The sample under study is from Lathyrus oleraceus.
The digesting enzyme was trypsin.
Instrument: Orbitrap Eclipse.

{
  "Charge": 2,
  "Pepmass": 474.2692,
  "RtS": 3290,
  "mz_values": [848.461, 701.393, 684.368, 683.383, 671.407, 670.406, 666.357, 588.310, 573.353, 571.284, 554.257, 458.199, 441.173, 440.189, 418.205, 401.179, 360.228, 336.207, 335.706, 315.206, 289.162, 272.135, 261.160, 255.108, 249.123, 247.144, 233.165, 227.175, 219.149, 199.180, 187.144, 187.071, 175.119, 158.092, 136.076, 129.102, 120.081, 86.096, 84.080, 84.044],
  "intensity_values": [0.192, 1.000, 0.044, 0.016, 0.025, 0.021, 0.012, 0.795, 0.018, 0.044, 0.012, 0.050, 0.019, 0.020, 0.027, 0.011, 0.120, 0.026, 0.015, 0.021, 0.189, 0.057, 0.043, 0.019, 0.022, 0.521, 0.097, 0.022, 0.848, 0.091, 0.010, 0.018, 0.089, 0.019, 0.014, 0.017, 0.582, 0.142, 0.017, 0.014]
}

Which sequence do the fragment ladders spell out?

Precursor m/z = 474.2692, charge = 2+, neutral mass = 946.524 Da.

From the C-terminus, the y series, with water plus one proton (19.018) as its origin:
y1 175.119: +156.101 = R
y2 289.162: +114.043 = N
y3 418.205: +129.043 = E
y5 588.310: +170.105 = a gap (could be A + V, or G + L/I, in either order)
y6 701.393: +113.083 = L/I
y7 848.461: +147.068 = F
Last y ion to MH+: 99.07 = V

b ions: N-terminus first, starting mass one proton (1.007):
b2 247.144: +246.137 = a gap (could be F + V, in either order)
b3 360.228: +113.084 = L/I

Partial sequence: VFL<170.105>ENR. Read L as L or I.

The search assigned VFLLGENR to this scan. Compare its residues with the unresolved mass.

170.105 Da is LG, whose residues add up to 170.106.
The whole peptide comes to 946.524 Da, against 946.524 measured.

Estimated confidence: secure, 99%
Identified fragments:
immonium E-H2O 84.044
immonium L/I 86.096
immonium F 120.081
y1-NH3 158.092
y1 175.119
int. GE 187.071
int. LL-CO 199.180
a2 219.149
int. LL 227.175
int. FL-CO 233.165
b2 247.144
int. FL 261.160
y2-NH3 272.135
y2 289.162
b3 360.228
y3-NH3 401.179
y3 418.205
y4-NH3 458.199
y5-NH3 571.284
y5 588.310
y6-H2O 683.383
y6-NH3 684.368
y6 701.393
y7 848.461